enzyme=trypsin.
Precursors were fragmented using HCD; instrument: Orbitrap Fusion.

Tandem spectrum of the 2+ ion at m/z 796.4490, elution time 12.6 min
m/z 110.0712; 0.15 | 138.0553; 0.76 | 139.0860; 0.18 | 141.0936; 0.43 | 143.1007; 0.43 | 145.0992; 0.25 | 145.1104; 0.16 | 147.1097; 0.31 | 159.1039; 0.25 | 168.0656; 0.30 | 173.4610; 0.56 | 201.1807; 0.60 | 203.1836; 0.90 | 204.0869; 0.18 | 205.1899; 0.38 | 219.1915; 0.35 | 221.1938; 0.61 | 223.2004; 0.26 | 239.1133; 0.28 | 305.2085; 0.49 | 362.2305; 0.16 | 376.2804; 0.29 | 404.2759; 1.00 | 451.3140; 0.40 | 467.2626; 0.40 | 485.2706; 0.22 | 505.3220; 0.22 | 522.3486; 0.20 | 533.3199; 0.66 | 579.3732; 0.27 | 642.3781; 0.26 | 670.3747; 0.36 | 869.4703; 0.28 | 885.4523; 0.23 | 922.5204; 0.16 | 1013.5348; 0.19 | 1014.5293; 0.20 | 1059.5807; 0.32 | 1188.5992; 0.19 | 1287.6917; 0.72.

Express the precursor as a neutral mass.
1590.883 Da, the result of (m/z minus 1.00728) times 2.

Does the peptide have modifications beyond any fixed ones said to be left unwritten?
Yes. Modification entry: an iTRAQ 8-plex tag on the N-terminus and an iTRAQ 8-plex tag on K9.

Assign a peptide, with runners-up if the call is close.
[iTRAQ8plex]-VEHTNQGAK[iTRAQ8plex]
Reliability: 0.99
Alternative assignments: none in contention

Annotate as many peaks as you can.
451.31 is y1+ | 522.35 is y2+ | 579.37 is y3+ | 922.52 is y6+ | 1059.58 is y7+ | 1188.60 is y8+ | 404.28 is b1+ | 533.32 is b2+ | 670.37 is b3+ | 885.45 is b5+ | 1013.53 is b6+ | 376.28 is a1+ | 505.32 is a2+ | 642.38 is a3+ | 110.07 is immonium H | 305.21 is whole tag | 1014.53 is b6+ iso1

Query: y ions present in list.
y1, y2, y3, y6, y7 and y8.

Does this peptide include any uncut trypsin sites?
Count: 0.

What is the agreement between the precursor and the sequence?
The mass error is -6.6 ppm, as the calculated m/z is 796.4542.